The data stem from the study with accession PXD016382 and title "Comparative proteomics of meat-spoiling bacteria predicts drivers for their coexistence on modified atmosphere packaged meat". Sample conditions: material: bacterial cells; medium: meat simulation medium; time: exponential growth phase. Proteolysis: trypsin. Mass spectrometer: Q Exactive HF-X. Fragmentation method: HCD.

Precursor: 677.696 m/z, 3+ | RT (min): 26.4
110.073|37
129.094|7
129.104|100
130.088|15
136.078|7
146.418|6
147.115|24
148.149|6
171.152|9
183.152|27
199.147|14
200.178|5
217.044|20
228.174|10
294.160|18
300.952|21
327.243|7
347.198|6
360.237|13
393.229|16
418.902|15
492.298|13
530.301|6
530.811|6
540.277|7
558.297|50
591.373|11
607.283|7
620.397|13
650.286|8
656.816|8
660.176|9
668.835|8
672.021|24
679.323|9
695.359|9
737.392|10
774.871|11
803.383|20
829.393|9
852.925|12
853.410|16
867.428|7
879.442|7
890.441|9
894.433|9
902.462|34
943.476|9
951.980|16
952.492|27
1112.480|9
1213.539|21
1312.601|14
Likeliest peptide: KVVVGHVVTC(cam)EQHPNAEK (0.99)
Mods: carbamidomethylation on C10; Molecular formula: C87H143N27O27S; Monoisotopic mass: 2030.0367 Da; Intensity explained: 68%; Cleavages seen: 13 of 17; Measured neutral mass: 2030.066 Da; Order not fixed by the main ion series: C10-Q12, P14-N15, A16-E17
Peak identities:
y1	147.115
y3	347.198
y5	558.297
y6	695.359
y9	1112.480
y10	1213.539
y10++	607.283
y11	1312.601
y11++	656.816
y13++	774.871
y14++	803.383
y15++	852.925
y16++	902.462
y17++	951.980
b2	228.174
b3	327.243
b6	620.397
b7++	360.237
b13++	737.392
y1-H2O	129.104
y1-NH3	130.088
y5-H2O	540.277
y17-NH3++	943.476
a2	200.178
precursor-NH3+++	672.021
int VV-CO	171.152
int VV	199.147
int VGH	294.160
int VVGH	393.229
Imm-H	110.073